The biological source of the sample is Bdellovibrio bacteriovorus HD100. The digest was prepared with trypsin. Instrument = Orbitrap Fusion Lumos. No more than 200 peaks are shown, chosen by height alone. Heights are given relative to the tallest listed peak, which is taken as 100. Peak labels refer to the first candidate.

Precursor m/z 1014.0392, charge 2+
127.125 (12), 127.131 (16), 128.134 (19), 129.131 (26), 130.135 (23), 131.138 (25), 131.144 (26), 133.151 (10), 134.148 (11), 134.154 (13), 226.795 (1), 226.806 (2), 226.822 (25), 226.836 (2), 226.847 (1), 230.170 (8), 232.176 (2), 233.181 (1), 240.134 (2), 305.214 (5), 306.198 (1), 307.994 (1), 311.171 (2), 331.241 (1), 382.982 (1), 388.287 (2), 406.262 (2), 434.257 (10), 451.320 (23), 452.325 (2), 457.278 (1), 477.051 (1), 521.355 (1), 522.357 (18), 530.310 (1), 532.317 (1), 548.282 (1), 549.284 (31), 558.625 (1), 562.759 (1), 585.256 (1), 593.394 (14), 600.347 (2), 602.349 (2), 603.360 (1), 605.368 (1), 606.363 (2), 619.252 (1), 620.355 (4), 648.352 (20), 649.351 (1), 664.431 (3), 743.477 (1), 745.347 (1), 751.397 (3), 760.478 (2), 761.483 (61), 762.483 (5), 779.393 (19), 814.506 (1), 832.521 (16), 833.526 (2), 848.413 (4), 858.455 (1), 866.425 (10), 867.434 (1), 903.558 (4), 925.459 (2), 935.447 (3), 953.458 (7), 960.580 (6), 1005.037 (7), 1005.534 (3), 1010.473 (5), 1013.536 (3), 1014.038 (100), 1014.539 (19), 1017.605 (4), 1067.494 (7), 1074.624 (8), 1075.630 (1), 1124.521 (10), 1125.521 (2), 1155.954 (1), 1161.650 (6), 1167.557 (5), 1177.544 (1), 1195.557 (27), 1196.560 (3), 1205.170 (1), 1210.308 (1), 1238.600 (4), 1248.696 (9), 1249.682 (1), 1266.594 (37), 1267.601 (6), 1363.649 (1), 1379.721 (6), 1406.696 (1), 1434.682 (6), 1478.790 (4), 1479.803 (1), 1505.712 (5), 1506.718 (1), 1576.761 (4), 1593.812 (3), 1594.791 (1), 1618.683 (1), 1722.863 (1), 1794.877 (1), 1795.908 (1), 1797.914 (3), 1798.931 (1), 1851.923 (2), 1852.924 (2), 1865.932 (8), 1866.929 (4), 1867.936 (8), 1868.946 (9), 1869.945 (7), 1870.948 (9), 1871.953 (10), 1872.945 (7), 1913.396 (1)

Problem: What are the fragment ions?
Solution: 451.320 (y1 +K(tmtpro)) | 522.357 (y2 +A) | 593.394 (y3 +A) | 664.431 (y4 +A) | 761.483 (y5 +P) | 832.521 (y6 +A) | 903.558 (y7 +A) | 960.580 (y8 +G) | 1017.605 (y9 +G) | 1074.624 (y10 +G) | 1161.650 (y11 +S) | 1248.696 (y12 +S) | 1379.721 (y13 +M) | 1478.790 (y14 +V) | 1593.812 (y15 +D) | 434.257 (b1 +(tmtpro)-E) | 549.284 (b2 +D) | 648.352 (b3 +V) | 779.393 (b4 +M) | 866.425 (b5 +S) | 953.458 (b6 +S) | 1010.473 (b7 +G) | 1067.494 (b8 +G) | 1124.521 (b9 +G) | 1195.557 (b10 +A) | 1266.594 (b11 +A) | 1363.649 (b12 +P) | 1434.682 (b13 +A) | 1505.712 (b14 +A) | 1576.761 (b15 +A) | 848.413 (b5-H2O) | 935.447 (b6-H2O) | 1177.544 (b10-H2O) | 406.262 (a1) | 620.355 (a3) | 751.397 (a4) | 925.459 (a6) | 1167.557 (a10) | 1238.600 (a11) | 1406.696 (a13) | 1005.037 (prec-H2O++) | 1014.038 (prec++) | 240.134 (internal AAP) | 311.171 (internal AAPA) | 305.214 (cleaved tag) | 127.125 (reporter) | 127.131 (reporter) | 128.134 (reporter) | 129.131 (reporter) | 130.135 (reporter) | 131.138 (reporter) | 131.144 (reporter) | 133.151 (reporter) | 134.148 (reporter) | 134.154 (reporter) | 452.325 (y1 iso1) | 649.351 (b3 iso1) | 762.483 (y5 iso1) | 833.526 (y6 iso1) | 867.434 (b5 iso1) | 1005.534 (prec-H2O++ iso1) | 1014.539 (prec++ iso1) | 1075.630 (y10 iso1) | 1125.521 (b9 iso1) | 1196.560 (b10 iso1) | 1267.601 (b11 iso1) | 1479.803 (y14 iso1) | 1506.718 (b14 iso1)

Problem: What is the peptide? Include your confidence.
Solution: {"(tmtpro)-EDVMSSGGGAAPAAAK(tmtpro)": "99%"}